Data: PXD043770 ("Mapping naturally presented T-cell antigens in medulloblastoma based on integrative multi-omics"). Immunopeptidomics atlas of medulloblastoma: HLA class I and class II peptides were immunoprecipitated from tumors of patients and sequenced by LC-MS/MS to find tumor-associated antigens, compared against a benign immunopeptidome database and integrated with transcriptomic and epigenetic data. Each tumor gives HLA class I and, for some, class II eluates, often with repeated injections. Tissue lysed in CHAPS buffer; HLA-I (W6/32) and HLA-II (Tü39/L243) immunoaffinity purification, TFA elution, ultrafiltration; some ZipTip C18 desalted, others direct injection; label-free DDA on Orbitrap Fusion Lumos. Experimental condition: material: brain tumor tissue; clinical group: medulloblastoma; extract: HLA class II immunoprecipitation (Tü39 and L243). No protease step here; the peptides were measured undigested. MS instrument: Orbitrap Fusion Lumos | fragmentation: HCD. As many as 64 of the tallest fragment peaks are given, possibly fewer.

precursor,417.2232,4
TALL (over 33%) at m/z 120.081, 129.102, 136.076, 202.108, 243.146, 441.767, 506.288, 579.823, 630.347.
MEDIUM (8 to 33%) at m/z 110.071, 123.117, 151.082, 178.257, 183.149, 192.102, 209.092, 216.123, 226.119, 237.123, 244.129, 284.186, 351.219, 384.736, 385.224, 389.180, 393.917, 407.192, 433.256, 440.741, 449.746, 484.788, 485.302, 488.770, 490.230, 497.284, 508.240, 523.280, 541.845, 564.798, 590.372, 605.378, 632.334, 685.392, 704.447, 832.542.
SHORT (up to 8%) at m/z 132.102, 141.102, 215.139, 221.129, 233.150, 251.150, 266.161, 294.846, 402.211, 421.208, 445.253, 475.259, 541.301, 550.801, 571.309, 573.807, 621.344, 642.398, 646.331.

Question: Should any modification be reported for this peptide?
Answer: Modifications to report: none.

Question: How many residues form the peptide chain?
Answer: Length: 13 residues.

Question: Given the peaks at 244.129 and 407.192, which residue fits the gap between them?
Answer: The gap amounts to 163.063; the matching residue is tyrosine (Y) at residue mass 163.063.

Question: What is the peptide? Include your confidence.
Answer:
1) DKYTFELSRRTHL | 99%

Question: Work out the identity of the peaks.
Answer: 110.071 imm. H | 120.081 imm. F | 132.102 y1 | 136.076 imm. Y | 226.119 b2-H2O | 244.129 b2 | 251.150 y2-H2O | 294.846 y7³⁺ | 385.224 y6²⁺ | 389.180 b3-H2O | 407.192 b3 | 433.256 y7-NH3²⁺ | 441.767 y7²⁺ | 490.230 b4-H2O | 497.284 y8-H2O²⁺ | 506.288 y8²⁺ | 508.240 b4 | 571.309 y9-NH3²⁺ | 579.823 y9²⁺ | 621.344 y10-H2O²⁺ | 630.347 y10²⁺

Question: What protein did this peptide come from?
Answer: Vitamin D-binding protein (GC, P02774), residues 344 to 356.

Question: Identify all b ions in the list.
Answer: b2, b3 and b4.

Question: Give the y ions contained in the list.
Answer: y1, y6, y7, y8, y9 and y10.